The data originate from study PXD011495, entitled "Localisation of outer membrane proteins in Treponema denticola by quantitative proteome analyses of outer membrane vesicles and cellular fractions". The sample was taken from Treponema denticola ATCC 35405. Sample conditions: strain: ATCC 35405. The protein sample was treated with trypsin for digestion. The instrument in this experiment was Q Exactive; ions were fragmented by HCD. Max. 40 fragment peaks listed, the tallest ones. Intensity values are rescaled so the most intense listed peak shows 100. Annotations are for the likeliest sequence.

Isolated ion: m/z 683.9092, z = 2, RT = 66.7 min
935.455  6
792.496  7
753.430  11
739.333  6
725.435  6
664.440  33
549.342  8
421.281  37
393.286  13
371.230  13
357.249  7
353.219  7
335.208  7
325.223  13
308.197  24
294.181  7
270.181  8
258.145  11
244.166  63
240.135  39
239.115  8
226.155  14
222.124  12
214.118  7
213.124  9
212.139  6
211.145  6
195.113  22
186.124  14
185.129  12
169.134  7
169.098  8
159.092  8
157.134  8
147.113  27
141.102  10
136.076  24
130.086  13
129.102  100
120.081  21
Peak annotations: 120.081 imm(F) | 129.102 y1-H2O | 130.086 y1-NH3 | 147.113 y1 | 226.155 y2-H2O | 240.135 b2-H2O | 244.166 y2 | 258.145 b2 | 308.197 internal PPL | 353.219 b3-H2O | 357.249 y3 | 371.230 b3 | 421.281 internal PPLL | 664.440 y6 | 792.496 y8
Call: EKLGFGAPPLLPK [near certain]
Mods: none
Chemical formula: C66H107N15O16
Monoisotopic mass: 1365.8020 Da
Error: +1.3 ppm
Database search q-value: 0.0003
From protein: Alcohol dehydrogenase, iron-containing (TDE_1915, Q73LF0)
Residues: 159-171
Organism: Treponema denticola
Order taken from the database: E1-K2, G4-F5, G6-A7, P8-L10